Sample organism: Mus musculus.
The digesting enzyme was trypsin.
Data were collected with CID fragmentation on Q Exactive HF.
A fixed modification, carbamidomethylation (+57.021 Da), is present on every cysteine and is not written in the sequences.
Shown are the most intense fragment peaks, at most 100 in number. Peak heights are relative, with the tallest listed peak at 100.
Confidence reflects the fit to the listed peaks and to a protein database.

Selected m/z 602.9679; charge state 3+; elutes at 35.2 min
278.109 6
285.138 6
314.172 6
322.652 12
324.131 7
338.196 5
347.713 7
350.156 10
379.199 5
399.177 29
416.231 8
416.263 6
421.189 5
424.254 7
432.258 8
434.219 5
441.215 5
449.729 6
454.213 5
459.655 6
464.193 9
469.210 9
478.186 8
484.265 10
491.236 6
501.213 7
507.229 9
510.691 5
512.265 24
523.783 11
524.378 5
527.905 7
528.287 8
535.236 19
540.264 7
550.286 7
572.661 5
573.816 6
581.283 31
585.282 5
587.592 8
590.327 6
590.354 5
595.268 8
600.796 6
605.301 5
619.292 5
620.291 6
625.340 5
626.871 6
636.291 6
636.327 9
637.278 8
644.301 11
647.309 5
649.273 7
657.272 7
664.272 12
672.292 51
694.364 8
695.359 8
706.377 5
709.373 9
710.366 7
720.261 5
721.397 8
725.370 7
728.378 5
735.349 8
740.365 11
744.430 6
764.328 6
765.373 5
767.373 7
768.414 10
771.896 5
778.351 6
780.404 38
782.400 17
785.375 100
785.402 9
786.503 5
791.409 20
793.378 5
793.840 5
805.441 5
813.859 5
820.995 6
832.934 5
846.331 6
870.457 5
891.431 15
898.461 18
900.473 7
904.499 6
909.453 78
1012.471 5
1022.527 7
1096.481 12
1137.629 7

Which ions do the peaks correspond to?
b2 = 285.138, internal LEA = 314.172, b3 = 399.177, y3 = 432.258, b7-NH3^2+ = 441.215, b7^2+ = 449.729, internal YNW = 464.193, a4 = 484.265, b4 = 512.265, a5 = 644.301, b5 = 672.292, y5 = 709.373, b6-H2O = 767.373, y6 = 780.404, b6 = 785.375, y7-H2O = 891.431, b7 = 898.461, y7 = 909.453, y8 = 1022.527

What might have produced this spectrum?
FHNLCLLEAYNWVK
Est. probability: 0.99
Other contenders: -

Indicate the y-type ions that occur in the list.
y3, y5, y6, y7 and y8.

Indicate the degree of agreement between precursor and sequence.
The calculated m/z is 602.9714, so the error is -5.8 ppm.

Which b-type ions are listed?
b2, b3, b4, b5, b6 and b7.

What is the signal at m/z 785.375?
Peak m/z 785.375 -> b6: the first 6 residues (FHNLCL), charge 1+.